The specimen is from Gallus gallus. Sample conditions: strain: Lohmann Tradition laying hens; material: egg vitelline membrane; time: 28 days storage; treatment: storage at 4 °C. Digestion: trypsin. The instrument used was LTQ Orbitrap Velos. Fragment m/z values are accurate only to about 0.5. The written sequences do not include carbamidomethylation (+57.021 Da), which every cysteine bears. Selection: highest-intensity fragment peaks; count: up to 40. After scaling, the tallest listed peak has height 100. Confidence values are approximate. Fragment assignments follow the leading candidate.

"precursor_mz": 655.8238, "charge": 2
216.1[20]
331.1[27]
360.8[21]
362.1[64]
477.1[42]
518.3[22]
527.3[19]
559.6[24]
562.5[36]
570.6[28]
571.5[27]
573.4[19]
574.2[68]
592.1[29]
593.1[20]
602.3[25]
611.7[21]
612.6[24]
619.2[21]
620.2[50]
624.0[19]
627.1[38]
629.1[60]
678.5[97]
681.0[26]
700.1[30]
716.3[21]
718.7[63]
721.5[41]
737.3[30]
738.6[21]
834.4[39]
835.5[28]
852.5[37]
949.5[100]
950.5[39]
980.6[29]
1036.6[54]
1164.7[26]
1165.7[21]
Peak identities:
331.1	b3
362.1	y3
477.1	y4
573.4	y5-NH3
574.2	b5
721.5	b6
737.3	y6
834.4	b7
852.5	y7
949.5	b8
950.5	b8 M+1
980.6	y8
1036.6	b9
1164.7	b10
1165.7	b10 M+1
Peptide: GICKDFLDSKQ (secure)
Formula: C56H91N15O19S; Calculated mass: 1309.6336 Da; Precursor mass error: -0.4 ppm; Share of listed intensity explained: 45%; Bonds covered: 8 of 10; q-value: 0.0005; From protein: Cochlin (COCH, O42163); Protein positions: 537-547; Taxon: Gallus gallus; Precursor neutral mass: 1309.633 Da; Order not shown by the fragments: G1-C3